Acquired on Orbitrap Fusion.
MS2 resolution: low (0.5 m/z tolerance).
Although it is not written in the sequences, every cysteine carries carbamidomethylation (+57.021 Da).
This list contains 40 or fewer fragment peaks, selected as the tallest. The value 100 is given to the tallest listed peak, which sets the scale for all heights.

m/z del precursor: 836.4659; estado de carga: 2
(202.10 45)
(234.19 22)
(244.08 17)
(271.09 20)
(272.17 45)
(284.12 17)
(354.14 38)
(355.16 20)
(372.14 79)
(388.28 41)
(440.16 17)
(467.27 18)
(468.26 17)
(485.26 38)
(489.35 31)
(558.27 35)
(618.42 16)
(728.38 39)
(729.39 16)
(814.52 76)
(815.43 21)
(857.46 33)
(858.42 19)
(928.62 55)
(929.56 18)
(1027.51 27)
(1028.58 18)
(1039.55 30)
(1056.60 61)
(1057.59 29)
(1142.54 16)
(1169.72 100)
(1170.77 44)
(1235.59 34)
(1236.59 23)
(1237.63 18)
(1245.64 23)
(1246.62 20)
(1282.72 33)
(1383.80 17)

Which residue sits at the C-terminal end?
K (lysine).

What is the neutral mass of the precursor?
Neutral mass: 1670.917 Da; formula: (m/z − 1.00728) × 2.

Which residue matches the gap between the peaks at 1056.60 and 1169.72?
Between the peaks lies a gap of 113.12, matching leucine or isoleucine (L/I), for which the residue mass is 113.08.

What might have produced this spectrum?
NSSTIIQNPVETPK(+8)K(+8)
How sure: 99%

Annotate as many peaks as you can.
202.10  b2
271.09  b3-H2O
272.17  b3-NH3
372.14  b4-H2O
388.28  y3
485.26  b5-H2O
489.35  y4
618.42  y5
814.52  y7
815.43  y7 isotope
928.62  y8
929.56  y8 isotope
1039.55  y9-NH3
1056.60  y9
1057.59  y9 isotope
1169.72  y10
1170.77  y10 isotope
1282.72  y11
1383.80  y12

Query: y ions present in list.
y3, y4, y5, y7, y8, y9, y10, y11 and y12.

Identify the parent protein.
Coilin (COIL, P38432), residues 445 to 459.

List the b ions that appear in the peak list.
b2.

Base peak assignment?
Peak at m/z 1169.72, assigned y10: the last 10 residues (IQNPVETPKK), charge 1+.